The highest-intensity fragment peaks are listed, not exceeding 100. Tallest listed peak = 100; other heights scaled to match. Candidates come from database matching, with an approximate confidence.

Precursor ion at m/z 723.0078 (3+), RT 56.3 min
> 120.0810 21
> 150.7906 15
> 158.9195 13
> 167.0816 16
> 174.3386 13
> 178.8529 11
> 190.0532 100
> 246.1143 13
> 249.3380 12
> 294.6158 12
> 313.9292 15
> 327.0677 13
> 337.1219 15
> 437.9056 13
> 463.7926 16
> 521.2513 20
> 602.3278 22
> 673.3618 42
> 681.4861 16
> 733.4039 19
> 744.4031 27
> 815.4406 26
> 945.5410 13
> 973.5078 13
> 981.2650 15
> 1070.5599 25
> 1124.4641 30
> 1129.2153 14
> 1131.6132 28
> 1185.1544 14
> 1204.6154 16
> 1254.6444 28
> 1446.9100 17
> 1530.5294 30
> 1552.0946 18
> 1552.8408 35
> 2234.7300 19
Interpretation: [Acetyl]-M[Oxidation]FPTGFSSPSPSAAAAAQEVR (0.90)
Modified residues: acetylation on the N-terminus and oxidation on M1; Calculated mass: 2166.0052 Da; Precursor mass error: -1.7 ppm; From protein: Isoform 2 of Cullin-4B (CUL4B, Q13620-1); Organism: Homo sapiens; Observed mass: 2166.002 Da
Assigned peaks: 190.0532 b1 | 673.3618 y6 | 1254.6444 y13 | 744.4031 y7 | 815.4406 y8 | 1070.5599 y11 | 602.3278 y5 | 120.0810 Imm-F | 337.1219 b2 | 973.5078 y10

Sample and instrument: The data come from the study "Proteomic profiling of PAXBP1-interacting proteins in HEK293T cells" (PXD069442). The sample material stems from Homo sapiens. Conditions of this sample: strain: HEK293T; material: cells; extract: in-gel tryptic digest of gel slices. The proteins underwent trypsin digestion. The peptide ions were fragmented by HCD; the mass spectrometer was Orbitrap Fusion.